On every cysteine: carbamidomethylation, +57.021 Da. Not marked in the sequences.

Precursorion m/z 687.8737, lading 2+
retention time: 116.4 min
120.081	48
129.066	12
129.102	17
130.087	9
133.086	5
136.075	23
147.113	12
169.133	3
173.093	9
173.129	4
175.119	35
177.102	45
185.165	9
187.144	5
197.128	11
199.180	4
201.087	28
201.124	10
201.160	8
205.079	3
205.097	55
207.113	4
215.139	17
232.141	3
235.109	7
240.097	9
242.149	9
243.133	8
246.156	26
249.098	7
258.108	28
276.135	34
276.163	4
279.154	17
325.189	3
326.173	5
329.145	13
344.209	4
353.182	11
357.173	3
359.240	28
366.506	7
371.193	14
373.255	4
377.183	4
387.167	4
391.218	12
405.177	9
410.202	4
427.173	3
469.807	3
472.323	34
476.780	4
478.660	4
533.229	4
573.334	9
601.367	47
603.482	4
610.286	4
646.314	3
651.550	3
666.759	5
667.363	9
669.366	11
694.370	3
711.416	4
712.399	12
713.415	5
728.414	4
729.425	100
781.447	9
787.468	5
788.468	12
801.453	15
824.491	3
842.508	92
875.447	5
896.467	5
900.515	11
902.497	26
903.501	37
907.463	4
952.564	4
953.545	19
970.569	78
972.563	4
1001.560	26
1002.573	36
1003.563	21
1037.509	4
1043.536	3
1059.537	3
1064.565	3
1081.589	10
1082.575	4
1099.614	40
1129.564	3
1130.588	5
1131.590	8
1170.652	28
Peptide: GFAEQLQEIIAR
Certainty: very strong, 99%
Molecular formula: C61H99N17O19 | Theoretical neutral mass: 1373.7303 Da | Error: +1.8 ppm | Bond coverage: 10 of 11 | From protein: ATP-dependent RNA helicase DDX54 (DDX54, Q8TDD1) | Measured neutral mass: 1373.733 Da | Residues whose order the peaks leave open: G1-F2
Ions assigned: imm. F 120.081, int. AE-CO 173.093, y1 175.119, a2 177.102, int. AE 201.087, b2 205.097, int. EI-CO 215.139, int. EQ-H2O 240.097, int. QL 242.149, int. EI 243.133, y2 246.156, int. EQ 258.108, b3 276.135, int. AEQ 329.145, int. EQL-H2O 353.182, y3 359.240, int. EQL 371.193, a4 377.183, b4-H2O 387.167, b4 405.177, y4 472.323, y8-H2O 2+ 476.780, y5 601.367, b6 646.314, y6-H2O 711.416, y6-NH3 712.399, y6 729.425, y7-H2O 824.491, y7 842.508, y8-H2O 952.564, y8-NH3 953.545, y8 970.569, y9-NH3 1082.575, y9 1099.614, y10 1170.652

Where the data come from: Sample origin: Homo sapiens. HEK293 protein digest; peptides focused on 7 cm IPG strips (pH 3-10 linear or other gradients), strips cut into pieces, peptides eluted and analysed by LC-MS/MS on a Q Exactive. Sample details: run type: fraction series; strain: HEK293; material: cells; dose: 25 µg peptide; fraction: 02. Precursors were fragmented using HCD.